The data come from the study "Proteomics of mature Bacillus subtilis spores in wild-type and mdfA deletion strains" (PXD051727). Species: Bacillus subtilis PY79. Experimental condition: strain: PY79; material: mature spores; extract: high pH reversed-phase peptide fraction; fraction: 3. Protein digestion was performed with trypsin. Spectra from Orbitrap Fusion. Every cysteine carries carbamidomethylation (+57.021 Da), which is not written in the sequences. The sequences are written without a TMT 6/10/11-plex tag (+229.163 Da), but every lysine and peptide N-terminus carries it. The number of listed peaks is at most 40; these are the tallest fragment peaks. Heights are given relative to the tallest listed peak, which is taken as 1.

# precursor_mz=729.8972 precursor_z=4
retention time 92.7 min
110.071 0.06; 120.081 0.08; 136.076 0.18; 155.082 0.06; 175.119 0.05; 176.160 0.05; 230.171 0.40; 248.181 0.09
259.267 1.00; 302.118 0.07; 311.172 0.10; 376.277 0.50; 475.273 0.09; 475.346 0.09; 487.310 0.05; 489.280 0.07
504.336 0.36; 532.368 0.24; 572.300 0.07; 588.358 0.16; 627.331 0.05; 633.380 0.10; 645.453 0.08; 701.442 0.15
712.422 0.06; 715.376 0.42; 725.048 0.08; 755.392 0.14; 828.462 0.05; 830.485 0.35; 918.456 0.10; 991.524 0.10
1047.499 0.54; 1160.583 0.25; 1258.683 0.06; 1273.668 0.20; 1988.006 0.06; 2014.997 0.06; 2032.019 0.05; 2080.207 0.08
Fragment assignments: 136.076 imm Y, 175.119 y1, 230.171 whole tag, 302.118 internal PGM[Oxidation], 475.273 b3, 489.280 y5, 588.358 b4, 701.442 b5, 715.376 y7, 828.462 y8, 830.485 b6, 991.524 y9, 1258.683 y12
ID: SSAILEPGM[Oxidation]VVTVEPGIYIPETGGVR
Est. probability: 0.90
Lower-ranked matches: none
Modifications: oxidation on M9
Error: +2.7 ppm
Matched intensity: 32%
Bond coverage: 10 of 25
Organism: Bacillus subtilis
Measured neutral mass: 2915.560 Da
Order not fixed by the main ion series: S1-A3, P7-E14, P15-I17, P20-E21, T22-V25